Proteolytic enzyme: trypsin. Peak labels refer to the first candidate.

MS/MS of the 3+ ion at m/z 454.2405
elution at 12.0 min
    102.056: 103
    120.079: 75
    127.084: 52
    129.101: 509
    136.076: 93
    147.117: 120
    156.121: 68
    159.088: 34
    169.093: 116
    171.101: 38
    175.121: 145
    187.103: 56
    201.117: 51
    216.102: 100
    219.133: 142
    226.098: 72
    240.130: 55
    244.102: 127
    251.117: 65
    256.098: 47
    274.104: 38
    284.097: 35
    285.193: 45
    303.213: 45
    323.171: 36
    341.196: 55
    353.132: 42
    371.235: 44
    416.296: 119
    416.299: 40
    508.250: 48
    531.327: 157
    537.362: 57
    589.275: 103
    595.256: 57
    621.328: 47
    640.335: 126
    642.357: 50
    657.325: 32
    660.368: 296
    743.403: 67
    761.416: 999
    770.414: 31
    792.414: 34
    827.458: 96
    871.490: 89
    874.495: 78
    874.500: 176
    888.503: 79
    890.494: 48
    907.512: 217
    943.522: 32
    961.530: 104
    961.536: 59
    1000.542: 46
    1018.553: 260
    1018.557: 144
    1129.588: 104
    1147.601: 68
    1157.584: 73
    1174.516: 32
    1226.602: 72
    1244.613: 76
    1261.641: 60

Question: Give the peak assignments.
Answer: y1 175.121; y2 303.213; y3 416.299; y4 531.327; y5 660.368; y6 761.416; y7 874.500; y8 961.530; y9 1018.553; y10 1147.601; y11 1261.641; y5-H2O 642.357; y6-H2O 743.403; y8-H2O 943.522; y9-H2O 1000.542; y10-H2O 1129.588; y11-NH3 1244.613; int. EGS 274.104; immonium E 102.056

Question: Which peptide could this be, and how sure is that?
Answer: VNEGSITEDLKR
Confidence: very high